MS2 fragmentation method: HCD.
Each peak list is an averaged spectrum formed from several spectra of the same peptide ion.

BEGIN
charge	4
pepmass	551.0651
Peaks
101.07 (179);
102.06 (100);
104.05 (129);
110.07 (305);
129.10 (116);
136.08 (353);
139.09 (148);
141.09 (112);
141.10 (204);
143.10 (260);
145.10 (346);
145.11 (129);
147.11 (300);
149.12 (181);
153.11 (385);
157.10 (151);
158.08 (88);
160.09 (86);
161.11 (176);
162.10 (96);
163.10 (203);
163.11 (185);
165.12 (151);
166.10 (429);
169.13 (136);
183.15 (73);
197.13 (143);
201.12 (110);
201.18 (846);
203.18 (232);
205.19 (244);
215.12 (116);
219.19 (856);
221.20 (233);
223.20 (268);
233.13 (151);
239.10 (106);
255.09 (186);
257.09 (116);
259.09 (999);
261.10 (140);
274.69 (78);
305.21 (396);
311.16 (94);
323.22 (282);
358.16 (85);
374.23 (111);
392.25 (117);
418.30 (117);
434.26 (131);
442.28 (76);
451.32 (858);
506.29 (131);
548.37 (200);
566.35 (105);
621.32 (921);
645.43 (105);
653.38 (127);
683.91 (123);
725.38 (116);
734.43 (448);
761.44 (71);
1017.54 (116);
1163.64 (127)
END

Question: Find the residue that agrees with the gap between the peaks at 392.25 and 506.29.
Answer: The gap equals 114.04 and corresponds to asparagine (N), which has a residue mass of 114.04.

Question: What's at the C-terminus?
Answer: K (lysine).

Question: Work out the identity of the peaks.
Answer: 136.08: imm(Y) | 305.21: cleaved tag | 392.25: b1+ | 442.28: internal-TALR | 451.32: y1+ | 506.29: b2+ | 566.35: y2+ | 621.32: b3+ | 653.38: y3+ | 683.91: y9++ | 734.43: parent+++

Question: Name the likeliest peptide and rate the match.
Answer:
1) [+304.2054]-SNDITALRPYLSDK[+304.2054], 99%

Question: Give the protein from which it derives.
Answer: Uncharacterized lipoprotein YbjP (ybjP, P75818), residues 57 to 70.

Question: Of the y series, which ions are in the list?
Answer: y1, y2, y3 and y9.